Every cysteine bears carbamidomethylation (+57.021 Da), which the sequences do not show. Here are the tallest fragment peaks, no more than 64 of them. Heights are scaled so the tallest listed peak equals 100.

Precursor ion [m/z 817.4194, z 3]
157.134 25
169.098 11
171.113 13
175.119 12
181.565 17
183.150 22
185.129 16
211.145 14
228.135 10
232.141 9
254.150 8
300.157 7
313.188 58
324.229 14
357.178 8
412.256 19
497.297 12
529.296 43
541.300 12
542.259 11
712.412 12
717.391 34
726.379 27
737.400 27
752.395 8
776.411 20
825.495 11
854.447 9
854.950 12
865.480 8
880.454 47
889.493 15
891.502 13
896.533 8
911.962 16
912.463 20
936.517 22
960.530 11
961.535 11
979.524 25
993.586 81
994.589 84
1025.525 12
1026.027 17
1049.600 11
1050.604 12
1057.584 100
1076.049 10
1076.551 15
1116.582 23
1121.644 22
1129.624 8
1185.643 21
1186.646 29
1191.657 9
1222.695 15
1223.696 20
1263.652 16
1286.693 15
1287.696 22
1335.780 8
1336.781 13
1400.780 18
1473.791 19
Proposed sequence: GLETGK(ac)DSFPIFHVYPSSSLAR
Est. probability: 99%
Alternative assignments: none in contention
Chemical formula: C112H168N28O34; Precursor mass error: +3.5 ppm; Bonds covered: 12 of 21; Protein match: Protein SDS24 (SDS24, P38314); Residues: 359-380; Species: Saccharomyces cerevisiae; Order not fixed by the main ion series: G1-L2, G5-K6, S8-F9, P10-I11, P16-A21
Ions assigned: 171.11 is b2 | 175.12 is y1 | 300.16 is b3 | 717.39 is y7 | 737.40 is y13++ | 854.45 is y15++ | 854.95 is y15++ 13C | 880.45 is y8 | 911.96 is y16++ | 912.46 is y16++ 13C | 979.52 is y9 | 1025.53 is y18++ | 1026.03 is y18++ 13C | 1076.05 is y19++ | 1076.55 is y19++ 13C | 1116.58 is y10 | 1263.65 is y11 | 1473.79 is y13

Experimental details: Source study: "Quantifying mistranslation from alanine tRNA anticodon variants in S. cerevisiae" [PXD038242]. Sample source (organism): Saccharomyces cerevisiae. Conditions of this sample: material: cells; medium: medium lacking leucine and uracil. Proteolytic enzyme: trypsin. These are HCD spectra acquired on Orbitrap Eclipse.